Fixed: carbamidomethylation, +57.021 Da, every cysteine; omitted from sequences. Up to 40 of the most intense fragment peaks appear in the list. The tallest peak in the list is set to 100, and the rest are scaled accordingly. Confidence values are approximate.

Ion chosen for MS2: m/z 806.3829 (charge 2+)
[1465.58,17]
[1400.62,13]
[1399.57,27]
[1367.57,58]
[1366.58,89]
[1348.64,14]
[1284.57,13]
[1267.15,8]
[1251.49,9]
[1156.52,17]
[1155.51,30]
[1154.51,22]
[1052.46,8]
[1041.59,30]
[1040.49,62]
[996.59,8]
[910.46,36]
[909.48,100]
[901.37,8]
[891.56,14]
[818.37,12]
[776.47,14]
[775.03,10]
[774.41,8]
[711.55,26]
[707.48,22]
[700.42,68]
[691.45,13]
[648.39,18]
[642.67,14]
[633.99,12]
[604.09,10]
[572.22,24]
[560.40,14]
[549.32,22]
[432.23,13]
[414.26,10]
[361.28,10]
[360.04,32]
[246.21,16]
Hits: {"LVDEDMN(+0.98)SFKADVK": "almost certain"}
PTMs: deamidation on N7
Molecular formula: C69H110N16O26S
Theoretical neutral mass: 1610.7498 Da
Mass error: +0.9 ppm
Share of listed intensity explained: 79%
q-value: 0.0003
Source protein: Inter-alpha-trypsin inhibitor heavy chain H3 (ITIH3, Q06033)
Location: 507-520
Protein's organism: Homo sapiens
Measured neutral mass: 1610.751 Da
Peaks accounted for:
[1465.58,17] b13
[1400.62,13] y12 iso1
[1399.57,27] y12
[1367.57,58] b12 iso1
[1366.58,89] b12
[1348.64,14] b12-H2O
[1284.57,13] y11
[1267.15,8] ?
[1251.49,9] b11
[1156.52,17] y10 iso1
[1155.51,30] y10
[1154.51,22] ?
[1052.46,8] b9
[1041.59,30] y9 iso1
[1040.49,62] y9
[996.59,8] ?
[910.46,36] y8 iso1
[909.48,100] y8
[901.37,8] ?
[891.56,14] ?
[818.37,12] b7
[776.47,14] y7-H2O
[775.03,10] ?
[774.41,8] ?
[711.55,26] ?
[707.48,22] y6
[700.42,68] y12(2+)
[691.45,13] y12-H2O(2+)
[648.39,18] ?
[642.67,14] y11(2+)
[633.99,12] y11-H2O(2+)
[604.09,10] ?
[572.22,24] b5
[560.40,14] y5
[549.32,22] ?
[432.23,13] y4
[414.26,10] y4-H2O
[361.28,10] ?
[360.04,32] ?
[246.21,16] y2

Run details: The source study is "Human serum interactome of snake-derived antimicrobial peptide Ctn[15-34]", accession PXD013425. Material from Homo sapiens was analysed. The proteins underwent trypsin digestion. Spectra from LTQ Orbitrap Velos, fragmentation method CID. MS2 resolution: low (0.5 m/z tolerance).